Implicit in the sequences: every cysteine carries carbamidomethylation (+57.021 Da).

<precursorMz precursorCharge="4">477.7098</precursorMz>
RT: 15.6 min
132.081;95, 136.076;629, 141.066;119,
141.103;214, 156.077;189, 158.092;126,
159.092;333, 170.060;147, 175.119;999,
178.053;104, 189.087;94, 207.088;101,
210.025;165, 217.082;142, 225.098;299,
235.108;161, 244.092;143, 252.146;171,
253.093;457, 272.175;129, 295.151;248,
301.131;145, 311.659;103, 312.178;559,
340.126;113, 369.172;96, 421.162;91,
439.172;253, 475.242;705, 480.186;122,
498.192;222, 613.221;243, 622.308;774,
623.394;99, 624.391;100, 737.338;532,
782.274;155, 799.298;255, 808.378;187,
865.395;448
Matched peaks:
| m/z | ion |
|---|---|
| 175.119 | y1 +R |
| 312.178 | y2 +H |
| 475.242 | y3 +Y |
| 622.308 | y4 +F |
| 311.659 | y4^2+ |
| 737.338 | y5 +D |
| 369.172 | y5^2+ |
| 808.378 | y6 +A |
| 865.395 | y7 +G |
| 158.092 | y1-17 |
| 295.151 | y2-17 |
| 272.175 | a2 |
| 189.087 | internal ST |
| 207.088 | internal HS-18 |
| 225.098 | internal HS |
| 244.092 | internal GAD |
| 253.093 | internal DH |
| 301.131 | internal YH |
| 340.126 | internal DHS |
| 439.172 | internal WDH |
| 136.076 | imm. Y |
| 159.092 | imm. W |
Proposed peptide: IWDHSTGDMGADFYHR, highly likely
Mods: none | Formula: C84H114N24O26S | Theoretical neutral mass: 1906.8057 Da | Precursor mass error: +2.3 ppm | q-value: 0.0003 | Protein's organism: Glycine max

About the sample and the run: organism=Glycine max. Sample conditions: strain: Williams 82; material: stem; genotype: GmIFS2-YFP transgenic; treatment: Sclerotinia sclerotiorum infection; extract: anti-GFP co-immunoprecipitation. Peptides were generated by digestion with trypsin. The instrument was Q Exactive.